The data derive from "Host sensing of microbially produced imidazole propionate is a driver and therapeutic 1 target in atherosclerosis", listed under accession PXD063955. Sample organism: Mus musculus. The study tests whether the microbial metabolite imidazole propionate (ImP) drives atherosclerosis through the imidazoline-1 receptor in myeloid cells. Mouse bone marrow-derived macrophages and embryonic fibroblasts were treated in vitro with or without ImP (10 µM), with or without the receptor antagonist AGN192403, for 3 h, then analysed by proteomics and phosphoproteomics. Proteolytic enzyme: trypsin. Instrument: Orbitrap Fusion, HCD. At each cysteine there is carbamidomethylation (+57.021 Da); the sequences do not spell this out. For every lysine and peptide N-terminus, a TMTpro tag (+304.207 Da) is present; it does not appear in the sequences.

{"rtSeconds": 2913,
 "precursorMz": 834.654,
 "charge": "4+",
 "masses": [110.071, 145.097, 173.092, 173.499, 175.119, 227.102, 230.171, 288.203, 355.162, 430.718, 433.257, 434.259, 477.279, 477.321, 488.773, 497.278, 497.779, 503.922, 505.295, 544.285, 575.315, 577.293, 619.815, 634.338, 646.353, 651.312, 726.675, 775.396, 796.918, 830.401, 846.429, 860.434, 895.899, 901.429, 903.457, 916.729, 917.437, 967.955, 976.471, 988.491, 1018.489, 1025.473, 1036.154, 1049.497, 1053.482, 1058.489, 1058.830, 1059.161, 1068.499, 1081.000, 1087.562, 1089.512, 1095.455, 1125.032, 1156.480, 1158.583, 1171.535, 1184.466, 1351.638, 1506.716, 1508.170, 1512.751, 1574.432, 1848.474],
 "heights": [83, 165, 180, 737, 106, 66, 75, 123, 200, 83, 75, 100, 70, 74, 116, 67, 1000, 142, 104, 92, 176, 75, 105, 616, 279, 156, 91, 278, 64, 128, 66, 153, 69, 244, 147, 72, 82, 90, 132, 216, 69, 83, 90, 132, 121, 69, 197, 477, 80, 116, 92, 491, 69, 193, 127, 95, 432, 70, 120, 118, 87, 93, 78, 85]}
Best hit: EAEPEQVAPETPEDRDEDEREEK, confident, 99%
Mods: only the fixed ones
Molecular formula: C126[13C]14H221N33[15N]4O56
Matched intensity: 51%
Taxon: Mus musculus
Precursor neutral mass: 3334.587 Da
Residues the ladder does not order: P4-E5, P9-E10, T11-D14, R15-D16, E17-D18, R20-K23
Fragment matches:
227.10 internal EP
355.16 internal PEQ
433.26 y4^2+
434.26 b1
488.77 y5-H2O^2+
497.78 y5^2+
503.92 y9^3+
505.30 b2
619.82 y7^2+
634.34 b3
651.31 y13^3+
726.68 y15^3+
830.40 precursor-NH3^4+
860.43 b5
901.43 y20^3+
967.96 y13-NH3^2+
976.47 y13^2+
988.49 b6
1049.50 b16^2+
1081.00 y15-NH3^2+
1087.56 b7
1089.51 y15^2+
1125.03 y16^2+
1171.54 b18^2+
1351.64 y20^2+